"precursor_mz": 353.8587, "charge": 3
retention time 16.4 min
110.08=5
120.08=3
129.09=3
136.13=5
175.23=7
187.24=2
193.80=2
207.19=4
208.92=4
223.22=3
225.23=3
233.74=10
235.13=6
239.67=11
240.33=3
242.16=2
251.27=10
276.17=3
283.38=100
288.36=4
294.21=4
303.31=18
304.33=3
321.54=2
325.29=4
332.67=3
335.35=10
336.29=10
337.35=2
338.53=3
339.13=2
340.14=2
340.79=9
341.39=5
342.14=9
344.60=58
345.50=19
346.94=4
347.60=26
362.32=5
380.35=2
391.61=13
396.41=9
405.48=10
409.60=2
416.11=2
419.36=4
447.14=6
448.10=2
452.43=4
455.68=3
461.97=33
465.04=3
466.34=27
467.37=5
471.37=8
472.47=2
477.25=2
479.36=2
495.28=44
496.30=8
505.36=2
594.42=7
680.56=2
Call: HLEDVYKR (prob. 0.50); alternatively HIEDVYKR (prob. 0.50)
Neutral mass: 1058.554 Da
Interpreted peaks (best match): y1 +R (175.23) | y2 +K (303.31) | y3 +Y (466.34) | y3^2 (233.74) | y4^2 +V (283.38) | y5^2 +D (340.79) | y6^2 +E (405.48) | y7^2 +L (461.97) | b2 +HL (251.27) | b3 +E (380.35) | b4 +D (495.28) | b5 +V (594.42) | y6-18^2 (396.41) | b3-18 (362.32) | a2 (223.22) | Y immonium (136.13) | y3 iso1 (467.37) | b4 iso1 (496.30)

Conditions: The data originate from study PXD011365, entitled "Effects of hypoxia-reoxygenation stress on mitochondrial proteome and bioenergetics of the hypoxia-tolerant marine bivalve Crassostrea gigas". Origin (species): Magallana gigas. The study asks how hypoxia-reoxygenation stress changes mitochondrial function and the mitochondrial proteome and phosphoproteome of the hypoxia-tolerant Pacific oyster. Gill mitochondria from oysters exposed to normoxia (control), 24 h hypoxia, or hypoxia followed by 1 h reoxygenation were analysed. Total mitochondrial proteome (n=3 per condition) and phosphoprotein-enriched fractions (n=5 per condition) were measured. Recorded for this sample: material: gill mitochondria. The protein sample was treated with trypsin for digestion. Dissociation method: CID. The fragment scans are low resolution (about ±0.5 m/z).